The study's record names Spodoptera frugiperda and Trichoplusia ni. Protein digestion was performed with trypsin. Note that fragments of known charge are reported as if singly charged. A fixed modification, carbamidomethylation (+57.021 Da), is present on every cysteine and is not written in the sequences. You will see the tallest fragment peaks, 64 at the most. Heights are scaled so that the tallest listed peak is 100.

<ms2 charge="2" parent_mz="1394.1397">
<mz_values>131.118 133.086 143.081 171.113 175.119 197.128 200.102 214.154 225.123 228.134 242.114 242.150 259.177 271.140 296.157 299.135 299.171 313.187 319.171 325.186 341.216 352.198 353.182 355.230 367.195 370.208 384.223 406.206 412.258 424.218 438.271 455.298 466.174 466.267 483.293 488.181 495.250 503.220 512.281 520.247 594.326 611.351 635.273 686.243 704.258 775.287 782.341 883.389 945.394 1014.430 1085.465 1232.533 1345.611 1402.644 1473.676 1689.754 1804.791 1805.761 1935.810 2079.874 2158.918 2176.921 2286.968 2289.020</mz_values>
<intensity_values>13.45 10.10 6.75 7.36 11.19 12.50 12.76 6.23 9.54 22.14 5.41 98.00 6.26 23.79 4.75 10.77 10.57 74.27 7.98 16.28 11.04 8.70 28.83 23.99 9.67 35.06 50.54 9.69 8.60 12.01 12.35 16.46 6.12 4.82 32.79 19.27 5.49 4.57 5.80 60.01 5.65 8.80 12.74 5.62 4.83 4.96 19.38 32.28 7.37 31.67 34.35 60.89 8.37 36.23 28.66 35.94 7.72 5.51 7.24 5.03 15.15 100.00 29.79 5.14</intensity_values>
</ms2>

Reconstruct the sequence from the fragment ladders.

The 2+ precursor at m/z 1394.1397 corresponds to a neutral mass of 2786.265 Da.

y ladder (C-terminus first), start = water + proton (19.018):
y1 175.119: +156.101 = R
y3 319.171: +144.052 = a gap that fits G + S (order open)
y4 406.206: +87.035 = S
y5 520.247: +114.041 = N
y6 635.273: +115.026 = D
y7 782.341: +147.068 = F
y8 883.389: +101.048 = T
y9 1014.430: +131.041 = M
y10 1085.465: +71.035 = A
y11 1232.533: +147.068 = F
y12 1345.611: +113.078 = L/I
y13 1402.644: +57.033 = G
y14 1473.676: +71.032 = A
y16 1689.754: +216.078 = a gap that fits D + T, or E + S (order open)
y17 1804.791: +115.037 = D
y? 2079.874: +275.083 = a gap that fits M(+15.99) + Q (order open)
y? 2176.921: +97.047 = P
Remainder from the last y ion to MH+: 610.35 = an open gap

The b ions, taken from the N-terminus, build up from a proton (1.007):
b2 242.150: +241.143 = a gap that fits L/I + Q (order open)
b3 313.187: +71.037 = A
b4 384.223: +71.036 = A
b5 483.293: +99.070 = V
b6 611.351: +128.058 = Q

That gives [241.143 Da]AAVQP[275.083 Da]D[216.078 Da]AGLFAMTFDNS[144.052 Da]R; these steps do not settle the rest. L stands for leucine or isoleucine, which have the same mass.

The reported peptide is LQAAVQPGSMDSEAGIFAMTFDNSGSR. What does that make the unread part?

Gap 241.143 -> LQ (241.143)
Gap 275.083 -> GSM (275.094)
Gap 216.078 -> SE (216.075)
Gap 144.052 -> GS (144.053)
The whole peptide comes to 2786.264 Da, against 2786.265 measured.

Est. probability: 99%
Peak labels: int AA = 143.081 | int AV = 171.113 | y1 = 175.119 | int QA = 200.102 | a2 = 214.154 | b2-NH3 = 225.123 | int VQ = 228.134 | int PGS = 242.114 | b2 = 242.150 | int QAA = 271.140 | b3-NH3 = 296.157 | int AVQ = 299.171 | b3 = 313.187 | y3 = 319.171 | int VQP = 325.186 | b4-NH3 = 367.195 | int QAAV = 370.208 | b4 = 384.223 | y4 = 406.206 | a5 = 455.298 | b5-NH3 = 466.267 | b5 = 483.293 | int PGSMD = 488.181 | y5-NH3 = 503.220 | y5 = 520.247 | b6-NH3 = 594.326 | b6 = 611.351 | y6 = 635.273 | y7 = 782.341 | y8 = 883.389 | y9 = 1014.430 | y10 = 1085.465 | y11 = 1232.533 | y12 = 1345.611 | y13 = 1402.644 | y14 = 1473.676 | y16 = 1689.754 | y17 = 1804.791 | y18 = 1935.810 | y20 = 2079.874 | y21-H2O = 2158.918 | y21 = 2176.921 | y22-H2O = 2286.968